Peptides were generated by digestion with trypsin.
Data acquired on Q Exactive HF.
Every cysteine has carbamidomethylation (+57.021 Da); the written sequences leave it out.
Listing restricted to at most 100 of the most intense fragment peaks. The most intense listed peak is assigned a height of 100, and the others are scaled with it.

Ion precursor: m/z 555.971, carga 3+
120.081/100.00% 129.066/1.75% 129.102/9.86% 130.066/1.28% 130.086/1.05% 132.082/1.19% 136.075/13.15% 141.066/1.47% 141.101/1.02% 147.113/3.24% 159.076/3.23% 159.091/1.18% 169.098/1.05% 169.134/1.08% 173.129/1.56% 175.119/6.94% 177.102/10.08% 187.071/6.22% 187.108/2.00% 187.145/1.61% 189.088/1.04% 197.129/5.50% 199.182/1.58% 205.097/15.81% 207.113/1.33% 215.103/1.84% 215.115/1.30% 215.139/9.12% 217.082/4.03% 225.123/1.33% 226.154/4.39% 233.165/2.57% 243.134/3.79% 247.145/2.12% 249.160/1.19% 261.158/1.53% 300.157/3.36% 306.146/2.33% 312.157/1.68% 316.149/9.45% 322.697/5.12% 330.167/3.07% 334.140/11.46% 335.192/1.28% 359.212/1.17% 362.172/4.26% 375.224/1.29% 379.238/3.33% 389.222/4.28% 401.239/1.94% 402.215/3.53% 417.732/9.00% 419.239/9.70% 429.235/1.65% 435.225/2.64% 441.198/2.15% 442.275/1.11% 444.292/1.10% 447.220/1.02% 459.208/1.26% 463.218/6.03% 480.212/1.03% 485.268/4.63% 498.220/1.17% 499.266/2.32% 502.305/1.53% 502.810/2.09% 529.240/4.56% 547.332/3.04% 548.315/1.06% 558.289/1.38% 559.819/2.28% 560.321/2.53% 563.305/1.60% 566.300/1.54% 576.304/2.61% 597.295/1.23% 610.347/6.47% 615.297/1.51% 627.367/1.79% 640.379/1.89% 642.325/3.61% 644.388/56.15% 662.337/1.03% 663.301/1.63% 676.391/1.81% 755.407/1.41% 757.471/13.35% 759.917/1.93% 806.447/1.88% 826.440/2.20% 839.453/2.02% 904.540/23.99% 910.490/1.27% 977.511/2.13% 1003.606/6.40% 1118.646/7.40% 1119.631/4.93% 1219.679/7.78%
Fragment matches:
- y1, 175.119
- y3, 419.239
- y4, 547.332
- y5, 644.388
- y5²⁺, 322.697
- y6, 757.471
- y6²⁺, 379.238
- y7, 904.540
- y8, 1003.606
- y8²⁺, 502.305
- y9, 1118.646
- y9²⁺, 559.819
- y10, 1219.679
- y10²⁺, 610.347
- y13²⁺, 759.917
- b2, 205.097
- b4, 447.220
- b6, 663.301
- y3-NH3, 402.215
- y5-NH3, 627.367
- a2, 177.102
- int DV-CO, 187.108
- int TD-CO, 189.088
- int DV, 215.103
- int E[Methyl]V-CO, 215.139
- int TD, 217.082
- int E[Methyl]V-H2O, 225.123
- int PK, 226.154
- int FI-CO, 233.165
- int E[Methyl]V, 243.134
- int VF, 247.145
- int FI, 261.158
- int GE[Methyl]V, 300.157
- int VTD, 316.149
- int DVF, 362.172
- int E[Methyl]VTD, 459.208
- int TDVF, 463.218
- imm. F, 120.081
- y9²⁺ 13C, 560.321
Candidates:
* FGE[Methyl]VTDVFIPKPFR, weak
Neutral mass: 1664.891 Da